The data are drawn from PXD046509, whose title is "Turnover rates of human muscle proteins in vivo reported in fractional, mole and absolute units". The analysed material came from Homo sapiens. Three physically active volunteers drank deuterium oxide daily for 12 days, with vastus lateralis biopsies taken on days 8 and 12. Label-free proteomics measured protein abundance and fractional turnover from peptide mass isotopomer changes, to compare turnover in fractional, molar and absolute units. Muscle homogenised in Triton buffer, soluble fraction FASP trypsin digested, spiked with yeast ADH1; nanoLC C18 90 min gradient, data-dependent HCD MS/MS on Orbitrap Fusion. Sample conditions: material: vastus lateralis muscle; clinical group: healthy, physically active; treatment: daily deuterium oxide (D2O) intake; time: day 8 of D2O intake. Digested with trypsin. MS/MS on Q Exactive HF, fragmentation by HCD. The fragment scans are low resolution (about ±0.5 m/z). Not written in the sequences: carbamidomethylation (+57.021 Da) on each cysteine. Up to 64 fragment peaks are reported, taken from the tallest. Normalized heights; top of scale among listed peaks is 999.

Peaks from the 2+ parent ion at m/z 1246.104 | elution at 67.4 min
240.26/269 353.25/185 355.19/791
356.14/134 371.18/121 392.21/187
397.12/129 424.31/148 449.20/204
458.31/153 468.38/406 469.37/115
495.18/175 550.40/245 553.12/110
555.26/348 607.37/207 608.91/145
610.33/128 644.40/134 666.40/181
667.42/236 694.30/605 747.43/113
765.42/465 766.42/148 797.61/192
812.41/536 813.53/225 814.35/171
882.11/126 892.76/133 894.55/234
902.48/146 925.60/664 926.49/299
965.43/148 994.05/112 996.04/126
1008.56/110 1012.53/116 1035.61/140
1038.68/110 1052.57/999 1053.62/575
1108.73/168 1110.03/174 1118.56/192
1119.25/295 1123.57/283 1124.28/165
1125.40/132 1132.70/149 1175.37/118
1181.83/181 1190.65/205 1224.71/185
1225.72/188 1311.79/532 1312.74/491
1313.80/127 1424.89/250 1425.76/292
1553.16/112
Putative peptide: [+43.0058]-VIPAADLSEQISTAGTEASGTGNMK, probability 85%
PTMs: carbamylation on the N-terminus | Formula: C102H171N29O41S | Calculated mass: 2490.1908 Da | Backbone bonds with an ion: 18 of 24 | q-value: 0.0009 | Order not fixed by the main ion series: L7-Q10, G15-T16, N23-K25
Peak identities: 1052.57 (y11), 694.30 (y7), 1053.62 (y11 isotope), 1311.79 (y14), 1312.74 (y14 isotope), 765.42 (y8), 1123.57 (y12), 1424.89 (y15), 550.40 (y5), 894.55 (y9), 607.37 (y6), 449.20 (y4), 1118.56 (y23++), 392.21 (y3), 1224.71 (y13), 353.25 (b3), 495.18 (b5), 424.31 (b4), 766.42 (y8 isotope), 1035.61 (y11-NH3), 610.33 (b6), 1175.37 (y24++), 747.43 (y8-H2O)